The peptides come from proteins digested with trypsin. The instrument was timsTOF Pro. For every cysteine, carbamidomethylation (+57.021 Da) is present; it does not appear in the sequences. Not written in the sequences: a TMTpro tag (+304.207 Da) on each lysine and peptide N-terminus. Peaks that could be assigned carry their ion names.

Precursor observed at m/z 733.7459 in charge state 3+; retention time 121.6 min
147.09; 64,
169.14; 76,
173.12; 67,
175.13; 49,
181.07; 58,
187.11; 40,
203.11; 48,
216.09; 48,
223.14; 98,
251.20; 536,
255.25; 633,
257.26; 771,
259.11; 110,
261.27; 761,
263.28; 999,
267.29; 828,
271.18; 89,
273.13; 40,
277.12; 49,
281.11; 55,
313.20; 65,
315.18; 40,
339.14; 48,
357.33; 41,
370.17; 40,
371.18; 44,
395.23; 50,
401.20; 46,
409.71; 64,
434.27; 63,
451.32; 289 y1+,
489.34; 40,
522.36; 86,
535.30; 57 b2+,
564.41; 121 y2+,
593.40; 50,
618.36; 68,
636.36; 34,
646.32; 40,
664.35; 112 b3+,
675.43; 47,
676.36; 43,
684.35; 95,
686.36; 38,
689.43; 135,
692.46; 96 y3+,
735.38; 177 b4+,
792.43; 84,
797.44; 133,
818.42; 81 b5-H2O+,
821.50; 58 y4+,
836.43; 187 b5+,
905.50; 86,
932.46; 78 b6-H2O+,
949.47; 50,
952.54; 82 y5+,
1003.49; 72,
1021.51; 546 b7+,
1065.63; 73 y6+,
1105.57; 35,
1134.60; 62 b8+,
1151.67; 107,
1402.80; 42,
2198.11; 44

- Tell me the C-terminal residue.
  Lysine (K).

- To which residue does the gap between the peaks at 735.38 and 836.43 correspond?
  The residue matching the gap of 101.05 is threonine (T), residue mass 101.05.

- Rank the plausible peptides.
  ETEATNAILMEQIK
Confidence: 99%

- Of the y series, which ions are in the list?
  y1, y2, y3, y4, y5 and y6.

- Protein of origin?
  GRIP and coiled-coil domain-containing protein 2 (Gcc2, A0A8C2MZJ5), residues 1586 to 1599.

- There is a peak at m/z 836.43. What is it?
  m/z 836.43 is due to b5+, that is, the first 5 residues (ETEAT), charge 1+.

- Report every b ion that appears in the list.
  b2, b3, b4, b5, b7 and b8.